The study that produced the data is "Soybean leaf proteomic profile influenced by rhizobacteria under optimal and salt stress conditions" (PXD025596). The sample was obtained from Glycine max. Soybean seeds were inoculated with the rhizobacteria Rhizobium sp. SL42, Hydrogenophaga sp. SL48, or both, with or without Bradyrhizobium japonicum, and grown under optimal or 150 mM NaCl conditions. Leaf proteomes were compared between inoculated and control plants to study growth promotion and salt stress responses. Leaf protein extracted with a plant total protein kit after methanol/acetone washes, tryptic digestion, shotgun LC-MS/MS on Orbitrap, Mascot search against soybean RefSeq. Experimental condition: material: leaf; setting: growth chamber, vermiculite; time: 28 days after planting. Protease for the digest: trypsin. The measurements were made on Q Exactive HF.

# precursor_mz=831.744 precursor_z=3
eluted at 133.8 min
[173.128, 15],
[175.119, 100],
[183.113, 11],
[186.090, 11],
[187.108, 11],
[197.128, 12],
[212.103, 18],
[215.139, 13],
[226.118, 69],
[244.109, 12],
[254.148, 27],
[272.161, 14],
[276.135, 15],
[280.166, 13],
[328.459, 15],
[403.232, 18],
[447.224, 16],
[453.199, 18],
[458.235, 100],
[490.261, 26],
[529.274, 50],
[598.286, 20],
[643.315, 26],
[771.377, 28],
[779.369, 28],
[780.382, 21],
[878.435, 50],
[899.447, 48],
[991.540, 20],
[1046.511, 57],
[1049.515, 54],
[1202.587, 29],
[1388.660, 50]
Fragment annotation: 175.119 (y(1) +R); 458.235 (y(4) +PAD); 529.274 (y(5) +A); 643.315 (y(6) +N); 771.377 (y(7) +Q); 899.447 (y(8) +Q); 1046.511 (y(9) +F); 1202.587 (y(11) +GV); 1388.660 (y(12) +W); 212.103 (b(2)-H2O); 598.286 (b(6)-H2O); 197.128 (internal TL-H2O); 215.139 (internal TL); 244.109 (internal WG); 276.135 (internal QF)
ID: QTLDSATQFIWGVFQQNAPADR
Match probability: 90%
Modifications: none | Molecular formula: C111H165N31O35 | Calculated monoisotopic mass: 2492.2084 Da | Neutral mass: 2492.210 Da